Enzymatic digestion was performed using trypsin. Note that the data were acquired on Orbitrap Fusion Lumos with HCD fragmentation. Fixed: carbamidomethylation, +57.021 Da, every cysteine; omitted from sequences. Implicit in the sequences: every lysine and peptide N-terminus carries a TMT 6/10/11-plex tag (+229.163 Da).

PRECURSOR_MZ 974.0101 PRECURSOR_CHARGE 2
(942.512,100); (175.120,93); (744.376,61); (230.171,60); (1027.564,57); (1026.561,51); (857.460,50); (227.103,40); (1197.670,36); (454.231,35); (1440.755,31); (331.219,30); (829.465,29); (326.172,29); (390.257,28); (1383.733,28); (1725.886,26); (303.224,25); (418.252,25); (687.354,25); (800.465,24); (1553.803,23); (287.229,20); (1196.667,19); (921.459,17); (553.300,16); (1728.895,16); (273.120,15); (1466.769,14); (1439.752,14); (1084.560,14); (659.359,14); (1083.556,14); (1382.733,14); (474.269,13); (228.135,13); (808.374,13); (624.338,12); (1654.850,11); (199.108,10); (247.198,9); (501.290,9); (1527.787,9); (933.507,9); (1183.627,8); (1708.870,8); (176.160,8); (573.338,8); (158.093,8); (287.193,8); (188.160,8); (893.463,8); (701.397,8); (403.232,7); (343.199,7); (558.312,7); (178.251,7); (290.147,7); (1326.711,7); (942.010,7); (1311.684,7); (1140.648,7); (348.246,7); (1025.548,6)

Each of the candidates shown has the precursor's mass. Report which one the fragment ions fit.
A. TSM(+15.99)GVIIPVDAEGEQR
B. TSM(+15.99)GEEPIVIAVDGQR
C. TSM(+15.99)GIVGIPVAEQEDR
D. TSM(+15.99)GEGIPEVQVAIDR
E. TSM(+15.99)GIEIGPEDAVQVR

D

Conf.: 0.99
Peaks accounted for: 175.120: y1 | 290.147: y2 | 403.232: y3 | 474.269: y4 | 573.338: y5 | 701.397: y6 | 800.465: y7 | 1026.561: y9 | 1196.667: y11 | 1382.733: y13 | 331.219: b1 | 418.252: b2 | 808.374: b6 | 921.459: b7 | 158.093: y1-NH3 | 273.120: y2-NH3 | 501.290: b3-CH4SO | 558.312: b4-CH4SO | 687.354: b5-CH4SO | 744.376: b6-CH4SO | 857.460: b7-CH4SO | 1083.556: b9-CH4SO | 303.224: a1 | 390.257: a2 | 893.463: a7 | 942.010: precursor-CH4SO^2 | 326.172: internal PEV | 454.231: internal PEVQ | 553.300: internal PEVQV | 624.338: internal PEVQVA | 230.171: cleaved tag | 1027.564: y9 isotope | 1084.560: b9-CH4SO isotope